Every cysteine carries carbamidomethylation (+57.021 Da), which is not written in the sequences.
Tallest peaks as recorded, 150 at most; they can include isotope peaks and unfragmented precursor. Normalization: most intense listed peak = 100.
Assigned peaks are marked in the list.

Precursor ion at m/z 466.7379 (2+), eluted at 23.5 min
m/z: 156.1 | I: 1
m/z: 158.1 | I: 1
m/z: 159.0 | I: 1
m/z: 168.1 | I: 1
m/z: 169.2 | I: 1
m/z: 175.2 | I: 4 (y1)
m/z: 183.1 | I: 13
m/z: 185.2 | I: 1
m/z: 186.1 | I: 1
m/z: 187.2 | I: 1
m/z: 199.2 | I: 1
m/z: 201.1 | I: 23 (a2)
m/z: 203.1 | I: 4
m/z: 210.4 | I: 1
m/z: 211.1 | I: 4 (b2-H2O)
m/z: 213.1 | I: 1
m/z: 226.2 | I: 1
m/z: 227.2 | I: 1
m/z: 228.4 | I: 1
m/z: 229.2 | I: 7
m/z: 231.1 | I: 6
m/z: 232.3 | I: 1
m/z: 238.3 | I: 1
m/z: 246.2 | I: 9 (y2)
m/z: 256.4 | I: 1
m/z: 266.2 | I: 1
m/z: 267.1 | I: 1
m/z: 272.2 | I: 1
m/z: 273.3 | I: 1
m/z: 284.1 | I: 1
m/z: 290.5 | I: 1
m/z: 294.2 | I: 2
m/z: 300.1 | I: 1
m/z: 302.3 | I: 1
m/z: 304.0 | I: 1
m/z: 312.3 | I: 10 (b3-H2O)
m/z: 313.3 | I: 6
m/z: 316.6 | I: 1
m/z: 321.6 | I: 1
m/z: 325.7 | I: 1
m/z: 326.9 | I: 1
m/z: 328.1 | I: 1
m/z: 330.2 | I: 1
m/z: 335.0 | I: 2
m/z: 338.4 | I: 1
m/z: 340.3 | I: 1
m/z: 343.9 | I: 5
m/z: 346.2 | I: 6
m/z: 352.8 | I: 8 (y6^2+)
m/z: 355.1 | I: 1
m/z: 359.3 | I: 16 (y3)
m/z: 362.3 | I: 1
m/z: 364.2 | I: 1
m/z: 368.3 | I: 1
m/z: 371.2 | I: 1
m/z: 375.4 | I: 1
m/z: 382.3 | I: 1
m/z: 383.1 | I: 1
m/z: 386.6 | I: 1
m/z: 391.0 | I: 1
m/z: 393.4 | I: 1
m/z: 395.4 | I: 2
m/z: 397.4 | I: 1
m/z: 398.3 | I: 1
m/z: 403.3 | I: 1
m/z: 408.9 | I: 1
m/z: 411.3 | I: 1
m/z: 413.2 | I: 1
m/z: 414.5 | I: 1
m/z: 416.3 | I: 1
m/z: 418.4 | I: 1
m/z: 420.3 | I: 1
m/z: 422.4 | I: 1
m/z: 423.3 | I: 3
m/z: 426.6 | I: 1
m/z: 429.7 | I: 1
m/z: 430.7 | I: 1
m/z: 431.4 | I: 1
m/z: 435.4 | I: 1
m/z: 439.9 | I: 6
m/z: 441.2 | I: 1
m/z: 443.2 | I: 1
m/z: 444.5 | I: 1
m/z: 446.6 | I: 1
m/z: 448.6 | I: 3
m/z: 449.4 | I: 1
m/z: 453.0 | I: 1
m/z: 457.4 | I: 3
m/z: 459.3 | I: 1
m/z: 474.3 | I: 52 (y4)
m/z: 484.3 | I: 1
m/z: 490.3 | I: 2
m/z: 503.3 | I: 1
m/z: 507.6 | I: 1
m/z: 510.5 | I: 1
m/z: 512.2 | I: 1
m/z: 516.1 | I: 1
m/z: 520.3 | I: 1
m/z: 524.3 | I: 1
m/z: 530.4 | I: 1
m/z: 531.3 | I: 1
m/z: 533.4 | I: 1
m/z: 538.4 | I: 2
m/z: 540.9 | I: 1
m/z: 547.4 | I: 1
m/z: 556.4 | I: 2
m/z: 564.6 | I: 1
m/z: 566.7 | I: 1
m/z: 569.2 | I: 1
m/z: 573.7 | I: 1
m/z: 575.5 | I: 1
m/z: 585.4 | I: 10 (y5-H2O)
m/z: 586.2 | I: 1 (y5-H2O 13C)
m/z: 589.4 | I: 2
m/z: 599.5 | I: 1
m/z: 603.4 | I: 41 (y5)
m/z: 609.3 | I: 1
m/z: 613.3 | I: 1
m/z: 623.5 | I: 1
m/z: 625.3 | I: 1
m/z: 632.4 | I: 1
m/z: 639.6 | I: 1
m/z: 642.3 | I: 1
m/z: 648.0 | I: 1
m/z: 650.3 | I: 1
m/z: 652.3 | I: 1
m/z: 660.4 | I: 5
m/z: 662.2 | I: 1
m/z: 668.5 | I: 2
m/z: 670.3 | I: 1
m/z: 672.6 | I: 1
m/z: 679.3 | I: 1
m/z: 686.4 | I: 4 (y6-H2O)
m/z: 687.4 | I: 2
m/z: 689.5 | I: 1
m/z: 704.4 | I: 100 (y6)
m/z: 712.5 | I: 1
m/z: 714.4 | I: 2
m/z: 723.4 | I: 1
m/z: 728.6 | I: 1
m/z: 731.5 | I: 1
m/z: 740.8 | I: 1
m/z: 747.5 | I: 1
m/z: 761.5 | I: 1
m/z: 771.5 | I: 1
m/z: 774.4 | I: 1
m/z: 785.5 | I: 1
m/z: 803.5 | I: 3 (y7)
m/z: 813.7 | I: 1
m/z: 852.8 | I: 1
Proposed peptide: EVTEDIAR - 99%
Mods: none | Elemental formula: C38H65N11O16 | Theoretical neutral mass: 931.4611 Da | Bonds covered: 7 of 7 | Measured neutral mass: 931.461 Da | Residues whose order the peaks leave open: none

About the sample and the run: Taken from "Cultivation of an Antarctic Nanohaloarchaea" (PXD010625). Sample details: run type: fraction series; organism: Candidatus Nanohaloarchaeum antarcticus with Halorubrum lacusprofundi (enrichment co-culture); material: cells (whole cell protein extract); extract: SDS-PAGE gel slice, in-gel trypsin digest; fraction: gel slice 175-315 kDa. Proteins were proteolysed with trypsin. Tandem mass spectra were obtained on Orbitrap Fusion Lumos. The fragment scans are low resolution (about ±0.5 m/z).